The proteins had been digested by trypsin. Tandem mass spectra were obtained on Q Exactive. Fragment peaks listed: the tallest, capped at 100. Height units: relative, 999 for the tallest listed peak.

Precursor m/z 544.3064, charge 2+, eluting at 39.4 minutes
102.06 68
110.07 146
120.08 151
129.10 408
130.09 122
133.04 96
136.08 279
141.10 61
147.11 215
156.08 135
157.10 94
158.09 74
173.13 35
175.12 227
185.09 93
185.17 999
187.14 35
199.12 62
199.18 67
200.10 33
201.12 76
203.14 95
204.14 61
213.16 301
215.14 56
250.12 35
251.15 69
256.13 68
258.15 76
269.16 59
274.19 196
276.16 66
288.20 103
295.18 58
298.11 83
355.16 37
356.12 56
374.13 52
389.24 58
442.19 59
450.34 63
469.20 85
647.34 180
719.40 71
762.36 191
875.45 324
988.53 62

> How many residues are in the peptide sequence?
10 amino acid residues.

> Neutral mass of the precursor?
The neutral mass is 1086.598 Da, from (m/z − 1.00728) × 2.

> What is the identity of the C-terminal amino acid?
Lysine, i.e. K.

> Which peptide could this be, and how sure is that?
VILDGNSLEK (confident, 99%)

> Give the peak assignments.
185.17: a2; 129.10: y1-H2O; 875.45: y8; 213.16: b2; 147.11: y1; 762.36: y7; 647.34: y6; 130.09: y1-NH3; 201.12: int SL; 258.15: y2-H2O; 102.06: Imm-E; 276.16: y2; 988.53: y9; 389.24: y3; 374.13: int DGNS; 173.13: int SL-CO

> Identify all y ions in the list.
y1, y2, y3, y6, y7, y8 and y9.

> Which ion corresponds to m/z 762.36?
The peak at m/z 762.36 belongs to y7, i.e. the last 7 residues (DGNSLEK), charge 1+.

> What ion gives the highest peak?
m/z 185.17: a2, the first 2 residues (VI), charge 1+, minus CO.